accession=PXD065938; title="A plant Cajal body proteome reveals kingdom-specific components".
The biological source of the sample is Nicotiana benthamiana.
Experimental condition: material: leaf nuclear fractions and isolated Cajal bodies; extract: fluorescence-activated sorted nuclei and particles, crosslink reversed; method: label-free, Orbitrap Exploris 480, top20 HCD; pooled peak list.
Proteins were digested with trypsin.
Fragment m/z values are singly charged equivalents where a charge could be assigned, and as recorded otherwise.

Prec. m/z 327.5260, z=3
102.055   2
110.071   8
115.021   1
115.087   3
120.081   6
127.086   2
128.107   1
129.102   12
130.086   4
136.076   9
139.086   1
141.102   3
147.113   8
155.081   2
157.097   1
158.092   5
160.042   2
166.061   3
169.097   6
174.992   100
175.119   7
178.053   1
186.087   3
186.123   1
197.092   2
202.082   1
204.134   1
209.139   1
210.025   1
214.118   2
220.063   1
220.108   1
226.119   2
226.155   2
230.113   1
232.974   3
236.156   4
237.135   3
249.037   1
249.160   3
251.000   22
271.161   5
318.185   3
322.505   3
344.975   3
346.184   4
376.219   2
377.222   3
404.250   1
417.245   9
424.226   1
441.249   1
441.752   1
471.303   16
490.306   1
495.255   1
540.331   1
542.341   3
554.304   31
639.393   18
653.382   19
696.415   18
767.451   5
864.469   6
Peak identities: y1 at 175.119; y4 at 471.303; y4(2+) at 236.156; y5 at 542.341; y6 at 639.393; y7 at 696.415; y8 at 767.451; y9(2+) at 441.249; b2 at 214.118; y1-NH3 at 158.092; y9-NH3 at 864.469; b2-NH3 at 197.092; a2 at 186.123; internal-AGP at 226.119; y9(2+)+i at 441.752
Best hit: VNAGPAPAKR
Assignment confidence: 99%
Theoretical neutral mass: 979.5563 Da; Precursor mass error: -0.1 ppm; Bond coverage: 7 of 9; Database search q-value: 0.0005; Measured neutral mass: 979.556 Da; Order taken from the database: P7-K9